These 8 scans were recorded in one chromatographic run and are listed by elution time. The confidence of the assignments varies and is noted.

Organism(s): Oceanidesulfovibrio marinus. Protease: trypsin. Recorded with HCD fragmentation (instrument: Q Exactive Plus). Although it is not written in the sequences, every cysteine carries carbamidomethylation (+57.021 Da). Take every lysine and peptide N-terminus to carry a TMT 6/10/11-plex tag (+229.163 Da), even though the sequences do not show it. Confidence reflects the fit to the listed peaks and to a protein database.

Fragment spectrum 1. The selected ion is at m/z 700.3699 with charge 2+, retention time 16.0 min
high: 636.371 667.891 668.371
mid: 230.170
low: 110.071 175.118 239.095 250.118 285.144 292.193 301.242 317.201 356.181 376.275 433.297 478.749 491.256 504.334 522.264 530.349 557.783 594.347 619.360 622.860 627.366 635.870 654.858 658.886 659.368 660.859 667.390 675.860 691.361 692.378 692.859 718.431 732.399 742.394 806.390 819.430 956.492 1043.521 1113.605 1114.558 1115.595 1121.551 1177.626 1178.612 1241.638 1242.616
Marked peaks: 230.170: whole tag | 376.275: y1 | 530.349: y3-CH4SO | 594.347: y3 | 627.366: b5-CH4SO | 668.371: precursor-CH4SO++ | 691.361: b5 | 742.394: b6-CH4SO | 806.390: b6
Assignment: GM(+15.99)GSIDAM(+15.99)K - 0.90
PTMs: oxidation on M2 and oxidation on M8; Calculated monoisotopic mass: 1398.7253 Da; Matched intensity: 40%; Measured neutral mass: 1398.725 Da

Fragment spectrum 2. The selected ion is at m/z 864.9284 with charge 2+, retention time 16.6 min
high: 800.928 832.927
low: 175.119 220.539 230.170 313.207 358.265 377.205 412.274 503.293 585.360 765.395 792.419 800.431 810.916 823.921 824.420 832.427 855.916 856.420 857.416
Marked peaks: 175.119: y1 | 230.170: whole tag | 377.205: b1 | 412.274: b2-CH4SO | 765.395: y7 | 832.927: precursor-CH4SO++ | 855.916: precursor-H2O++ | 856.420: precursor-NH3++
Assignment: M(+15.99)VNSGTEATM(+15.99)SALR - 0.60
Measured neutral mass: 1727.842 Da

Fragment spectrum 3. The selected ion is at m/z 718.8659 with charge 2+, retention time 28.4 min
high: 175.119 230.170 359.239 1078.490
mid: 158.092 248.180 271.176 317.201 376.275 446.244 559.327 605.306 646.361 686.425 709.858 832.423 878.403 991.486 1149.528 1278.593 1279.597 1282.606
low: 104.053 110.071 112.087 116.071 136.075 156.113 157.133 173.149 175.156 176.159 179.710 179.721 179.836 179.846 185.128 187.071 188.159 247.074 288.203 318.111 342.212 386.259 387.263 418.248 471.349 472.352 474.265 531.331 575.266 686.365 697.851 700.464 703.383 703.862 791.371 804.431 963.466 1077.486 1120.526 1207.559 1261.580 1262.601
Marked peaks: 104.053: M immonium | 112.087: R-NH3 immonium | 157.133: internal AI-CO | 158.092: y1-NH3 | 175.119: y1 | 185.128: internal AI | 187.071: internal GE | 230.170: whole tag | 247.074: internal MD | 271.176: y2-NH3 | 288.203: y2 | 317.201: b1 | 318.111: internal GEM | 342.212: y3-NH3 | 359.239: y3 | 418.248: a2 | 446.244: b2 | 474.265: y4 | 531.331: a3 | 559.327: b3 | 605.306: y5 | 646.361: b4 | 703.383: b5 | 709.858: precursor-H2O++ | 791.371: y7 | 804.431: a6 | 832.423: b6 | 878.403: y8 | 963.466: b7 | 991.486: y9 | 1078.490: b8 | 1120.526: y10 | 1149.528: b9 | 1262.601: b10
Assignment: SELSGEMDAIR - 0.99
PTMs: only the fixed ones; Calculated monoisotopic mass: 1435.7180 Da; Matched intensity: 76%; Measured neutral mass: 1435.717 Da

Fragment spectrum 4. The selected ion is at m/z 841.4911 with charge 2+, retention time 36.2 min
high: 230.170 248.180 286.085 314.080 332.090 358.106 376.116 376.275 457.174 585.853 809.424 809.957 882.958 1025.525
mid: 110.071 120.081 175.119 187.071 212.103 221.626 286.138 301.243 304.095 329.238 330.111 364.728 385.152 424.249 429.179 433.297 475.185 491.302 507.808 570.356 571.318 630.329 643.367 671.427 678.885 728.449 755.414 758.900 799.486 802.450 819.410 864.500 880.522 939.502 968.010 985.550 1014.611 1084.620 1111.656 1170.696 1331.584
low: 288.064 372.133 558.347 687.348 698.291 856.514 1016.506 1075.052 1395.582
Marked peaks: 110.071: H immonium | 120.081: F immonium | 230.170: whole tag | 376.275: y1 | 424.249: b2 | 491.302: y2 | 507.808: y7++ | 571.318: b3 | 802.450: y5 | 880.522: b6 | 1111.656: y8
Assignment: GHFPIVPVDDK - 0.98
PTMs: only the fixed ones; Calculated monoisotopic mass: 1680.9605 Da; Matched intensity: 19%; Measured neutral mass: 1680.968 Da

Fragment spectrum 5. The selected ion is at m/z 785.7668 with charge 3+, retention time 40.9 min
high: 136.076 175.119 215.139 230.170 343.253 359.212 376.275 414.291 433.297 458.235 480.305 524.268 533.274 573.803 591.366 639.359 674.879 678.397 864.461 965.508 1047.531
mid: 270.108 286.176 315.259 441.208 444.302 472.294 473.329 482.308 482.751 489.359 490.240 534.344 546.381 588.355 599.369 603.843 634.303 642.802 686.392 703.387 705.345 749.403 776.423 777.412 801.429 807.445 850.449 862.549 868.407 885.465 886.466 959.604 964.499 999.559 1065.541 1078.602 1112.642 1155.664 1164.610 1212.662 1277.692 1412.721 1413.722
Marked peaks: 136.076: Y immonium | 230.170: whole tag | 376.275: y1 | 433.297: y2 | 534.344: y3 | 591.366: y4 | 599.369: b4 | 678.397: y5 | 801.429: b6 | 807.445: y6 | 864.461: y7 | 964.499: b7 | 965.508: y8 | 1047.531: b8-H2O | 1065.541: b8 | 1078.602: y9 | 1164.610: b9 | 1277.692: b10
Assignment: AVAQSDYTVLITGESGTGK - 0.99
PTMs: only the fixed ones; Calculated monoisotopic mass: 2354.2735 Da; Matched intensity: 34%; Measured neutral mass: 2354.279 Da
Looks chimeric with: EGVEEILIPGER/2 at m/z 785.44, with 175.119: y1 | 458.235: y4 | 886.466: b6 | 999.559: b7 | 1112.642: b8

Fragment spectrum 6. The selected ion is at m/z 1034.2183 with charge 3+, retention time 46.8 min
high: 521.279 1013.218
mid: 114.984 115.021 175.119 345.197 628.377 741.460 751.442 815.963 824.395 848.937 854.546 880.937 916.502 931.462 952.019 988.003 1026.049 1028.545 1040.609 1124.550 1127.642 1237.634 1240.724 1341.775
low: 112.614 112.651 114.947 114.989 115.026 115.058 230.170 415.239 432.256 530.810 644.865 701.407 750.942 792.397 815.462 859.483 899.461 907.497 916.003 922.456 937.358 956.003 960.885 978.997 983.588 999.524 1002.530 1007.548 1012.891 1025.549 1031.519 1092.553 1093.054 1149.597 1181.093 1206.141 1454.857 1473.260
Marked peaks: 175.119: y1 | 230.170: whole tag | 432.256: y4 | 628.377: y6 | 741.460: y7 | 854.546: y8 | 922.456: b15-NH3++ | 978.997: b16-NH3++ | 983.588: y9 | 1012.891: precursor-CH4SO+++ | 1028.545: precursor-NH3+++ | 1040.609: y10 | 1127.642: y11 | 1206.141: y23-H2O++ | 1240.724: y12 | 1341.775: y13 | 1454.857: y14
Assignment: NQTVRPDTAM(+15.99)TGELTLSGEILPVSGLR - 0.90
PTMs: oxidation on M10; Calculated monoisotopic mass: 3099.6437 Da; Matched intensity: 28%; Measured neutral mass: 3099.633 Da

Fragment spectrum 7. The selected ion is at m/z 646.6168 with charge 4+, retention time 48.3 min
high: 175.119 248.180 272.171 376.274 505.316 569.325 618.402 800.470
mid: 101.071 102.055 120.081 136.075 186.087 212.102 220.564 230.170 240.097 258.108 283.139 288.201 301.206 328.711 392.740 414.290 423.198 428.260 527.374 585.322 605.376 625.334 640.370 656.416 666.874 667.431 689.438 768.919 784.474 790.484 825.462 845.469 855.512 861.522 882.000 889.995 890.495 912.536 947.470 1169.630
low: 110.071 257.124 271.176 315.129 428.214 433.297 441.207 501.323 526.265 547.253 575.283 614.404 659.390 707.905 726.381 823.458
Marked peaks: 101.071: Q immonium | 102.055: E immonium | 230.170: whole tag | 257.124: internal QAG | 283.139: internal PNA | 301.206: b1 | 315.129: internal GQE | 376.274: y1 | 414.290: b2 | 441.207: internal PNAGT | 505.316: y2 | 527.374: b3 | 618.402: y3 | 656.416: b4 | 689.438: y4 | 707.905: y12++ | 784.474: b5 | 790.484: y5 | 855.512: b6 | 861.522: y6 | 912.536: b7 | 1169.630: b9
Assignment: ALLEQAGQEPNAGTIATALEK - 0.99
PTMs: only the fixed ones; Calculated monoisotopic mass: 2582.4321 Da; Matched intensity: 35%; Measured neutral mass: 2582.438 Da

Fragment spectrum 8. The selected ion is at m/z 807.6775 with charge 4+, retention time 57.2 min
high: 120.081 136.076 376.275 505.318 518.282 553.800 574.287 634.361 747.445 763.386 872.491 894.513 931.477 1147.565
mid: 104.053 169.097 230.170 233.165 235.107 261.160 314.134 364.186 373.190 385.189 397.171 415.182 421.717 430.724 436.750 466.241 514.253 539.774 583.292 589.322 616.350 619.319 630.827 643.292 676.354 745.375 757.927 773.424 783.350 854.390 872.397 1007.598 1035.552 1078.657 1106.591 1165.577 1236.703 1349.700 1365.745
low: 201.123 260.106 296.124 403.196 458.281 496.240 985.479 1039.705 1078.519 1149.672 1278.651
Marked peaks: 104.053: M immonium | 120.081: F immonium | 169.097: internal PA | 201.123: internal SI | 230.170: whole tag | 233.165: internal LF-CO | 235.107: internal FS | 261.160: internal LF | 296.124: internal PTD-H2O | 314.134: internal PTD | 376.275: y1 | 403.196: internal SPAF | 415.182: internal PTDT | 458.281: b2 | 505.318: y2 | 514.253: internal PTDTV | 589.322: b3 | 616.350: y3-H2O | 634.361: y3 | 643.292: internal PTDTVE | 676.354: b4 | 745.375: b5-H2O | 747.445: y4 | 763.386: b5 | 894.513: y5 | 931.477: b7 | 1007.598: y6 | 1147.565: b9-H2O | 1149.672: y8 | 1165.577: b9 | 1236.703: y9 | 1278.651: b10 | 1349.700: b11 | 1365.745: y10
Assignment: DIMSSPAFSIAPTDTVESAALFLEEK - 0.99
PTMs: only the fixed ones; Calculated monoisotopic mass: 3226.6725 Da; Matched intensity: 59%; Measured neutral mass: 3226.681 Da